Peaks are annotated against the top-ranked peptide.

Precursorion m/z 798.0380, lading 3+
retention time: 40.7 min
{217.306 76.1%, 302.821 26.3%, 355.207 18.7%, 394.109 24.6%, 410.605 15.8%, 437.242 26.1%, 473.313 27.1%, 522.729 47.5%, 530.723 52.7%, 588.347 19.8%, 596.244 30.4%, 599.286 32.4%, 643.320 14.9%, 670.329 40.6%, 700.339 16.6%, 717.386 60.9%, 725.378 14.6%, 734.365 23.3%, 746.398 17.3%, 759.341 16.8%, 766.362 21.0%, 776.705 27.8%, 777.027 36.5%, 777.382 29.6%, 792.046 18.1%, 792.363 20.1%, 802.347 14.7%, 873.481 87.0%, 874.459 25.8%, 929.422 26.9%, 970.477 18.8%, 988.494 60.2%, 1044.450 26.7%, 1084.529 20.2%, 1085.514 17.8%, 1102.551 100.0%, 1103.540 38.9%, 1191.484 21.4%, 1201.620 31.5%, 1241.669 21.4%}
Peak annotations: y10 at 1102.551, y8 at 873.481, y6 at 717.386, y9 at 988.494, b9^2+ at 522.729, b6 at 670.329, b5 at 599.286, y11 at 1201.620, b10^2+ at 596.244, precursor-64^3+ at 776.705, y4 at 473.313, b8 at 929.422, b9 at 1044.450, y8^2+ at 437.242, int MDM[+15.9949] at 394.109, b10 at 1191.484, y10-18 at 1084.529, precursor-17^3+ at 792.363, y5 at 588.347, y9-18 at 970.477, y10-17 at 1085.514
Assignment: NQREAAQMDM[+15.9949]VNDGVEDLRGK
Match probability: 0.98
Modified residues: oxidation on M10
Chemical formula: C94H158N32O37S2
Monoisotopic mass: 2391.0907 Da
Bonds covered: 11 of 20
Protein: Glutathione S-transferase P 1 (Gstp1, P19157)
Location: 83-103
Taxon: Mus musculus
Precursor neutral mass: 2391.092 Da
Order not shown by the fragments: N1-A5, Q7-M8, G14-V15, L18-K21

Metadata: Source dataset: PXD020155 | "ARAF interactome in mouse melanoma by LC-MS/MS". The material is from Mus musculus. Conditions of this sample: strain: NRAS-mutated mouse melanoma cells; material: cultured melanoma cells; medium: HAM F-12 with 10% fetal bovine serum; extract: anti-ARAF immunoprecipitation, on-bead tryptic digest. Peptides were generated by digestion with trypsin. Tandem mass spectra were obtained on Q Exactive HF-X by means of HCD fragmentation.